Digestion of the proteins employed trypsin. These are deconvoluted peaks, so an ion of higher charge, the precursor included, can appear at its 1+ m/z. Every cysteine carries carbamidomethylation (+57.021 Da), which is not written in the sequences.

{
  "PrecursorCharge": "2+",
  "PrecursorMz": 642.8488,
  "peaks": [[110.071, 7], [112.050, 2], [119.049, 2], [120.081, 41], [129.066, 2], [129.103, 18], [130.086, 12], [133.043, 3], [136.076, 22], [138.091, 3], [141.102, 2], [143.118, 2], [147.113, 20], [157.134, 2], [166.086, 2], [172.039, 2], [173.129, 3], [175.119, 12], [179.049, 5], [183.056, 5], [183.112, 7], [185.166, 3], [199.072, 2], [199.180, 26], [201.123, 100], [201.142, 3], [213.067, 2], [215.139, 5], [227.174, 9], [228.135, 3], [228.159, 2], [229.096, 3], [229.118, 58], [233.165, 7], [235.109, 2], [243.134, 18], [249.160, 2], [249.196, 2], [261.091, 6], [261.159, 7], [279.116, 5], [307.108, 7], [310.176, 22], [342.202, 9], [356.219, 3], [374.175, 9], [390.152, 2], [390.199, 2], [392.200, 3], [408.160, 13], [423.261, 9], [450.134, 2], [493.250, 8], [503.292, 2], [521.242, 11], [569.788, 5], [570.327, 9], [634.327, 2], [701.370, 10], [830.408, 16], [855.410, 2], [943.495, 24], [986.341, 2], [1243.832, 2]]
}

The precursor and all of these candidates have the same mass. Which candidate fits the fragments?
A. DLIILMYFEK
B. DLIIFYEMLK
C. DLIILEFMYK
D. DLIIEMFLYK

The answer is DLIIEMFLYK, option D. The matched b and y ions number 5 for A, 5 for B, 6 for C and 9 for D.

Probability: 99%
Peaks accounted for: 120.081: F immonium, 129.103: y1-H2O, 130.086: y1-NH3, 136.076: Y immonium, 147.113: y1, 199.180: internal-LI-CO, 201.123: a2, 215.139: internal-IE-CO, 227.174: internal-LI, 229.118: b2, 233.165: internal-FL-CO, 243.134: internal-IE, 261.091: internal-EM, 261.159: internal-FL, 279.116: internal-MF, 310.176: y2, 342.202: b3, 356.219: internal-IIE, 374.175: internal-IEM, 392.200: internal-MFL, 408.160: internal-EMF, 423.261: y3, 521.242: internal-IEMF, 570.327: y4, 701.370: y5, 830.408: y6, 943.495: y7